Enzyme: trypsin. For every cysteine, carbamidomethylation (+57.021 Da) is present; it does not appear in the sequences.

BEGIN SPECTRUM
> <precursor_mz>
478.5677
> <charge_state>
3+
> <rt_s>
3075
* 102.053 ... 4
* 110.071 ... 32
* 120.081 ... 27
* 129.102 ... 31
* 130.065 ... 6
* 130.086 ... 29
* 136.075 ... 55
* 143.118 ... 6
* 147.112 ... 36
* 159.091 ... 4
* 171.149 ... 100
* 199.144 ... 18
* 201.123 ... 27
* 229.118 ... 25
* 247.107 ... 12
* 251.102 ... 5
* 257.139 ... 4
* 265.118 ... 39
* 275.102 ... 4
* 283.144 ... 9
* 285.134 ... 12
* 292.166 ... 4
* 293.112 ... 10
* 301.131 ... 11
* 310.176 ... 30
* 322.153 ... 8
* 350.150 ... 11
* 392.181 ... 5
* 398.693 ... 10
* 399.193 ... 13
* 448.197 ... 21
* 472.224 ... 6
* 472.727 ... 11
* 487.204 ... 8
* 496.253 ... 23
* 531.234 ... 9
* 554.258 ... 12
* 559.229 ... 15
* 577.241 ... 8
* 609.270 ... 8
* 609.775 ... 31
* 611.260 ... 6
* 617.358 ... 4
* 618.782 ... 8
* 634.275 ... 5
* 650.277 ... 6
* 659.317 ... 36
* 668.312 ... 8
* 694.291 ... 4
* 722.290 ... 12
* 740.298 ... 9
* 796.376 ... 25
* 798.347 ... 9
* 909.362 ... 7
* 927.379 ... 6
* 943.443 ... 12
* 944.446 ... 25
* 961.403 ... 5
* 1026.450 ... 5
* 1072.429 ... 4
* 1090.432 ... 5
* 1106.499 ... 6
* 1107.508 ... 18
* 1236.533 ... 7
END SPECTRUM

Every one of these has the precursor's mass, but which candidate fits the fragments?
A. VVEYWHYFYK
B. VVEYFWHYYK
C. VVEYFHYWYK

Candidate C. The b and y ion matches total 6 for A, 8 for B and 10 for C.

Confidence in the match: 99%
Peak identities: 110.071 is immonium H; 120.081 is immonium F; 129.102 is y1-H2O; 130.086 is y1-NH3; 136.075 is immonium Y; 147.112 is y1; 159.091 is immonium W; 171.149 is a2; 199.144 is b2; 201.123 is internal VE-CO; 229.118 is internal VE; 257.139 is internal FH-CO; 265.118 is internal EY-CO; 275.102 is internal EY-H2O; 285.134 is internal FH; 292.166 is y2-H2O; 293.112 is internal EY; 301.131 is internal HY; 310.176 is y2; 322.153 is internal YW-CO; 350.150 is internal YW; 392.181 is internal VEY; 398.693 is y5++; 448.197 is internal YFH; 472.224 is y6++; 487.204 is internal HYW; 496.253 is y3; 577.241 is internal EYFH; 609.270 is y8-H2O++; 611.260 is internal YFHY; 634.275 is internal FHYW; 659.317 is y4; 796.376 is y5; 943.443 is y6; 1106.499 is y7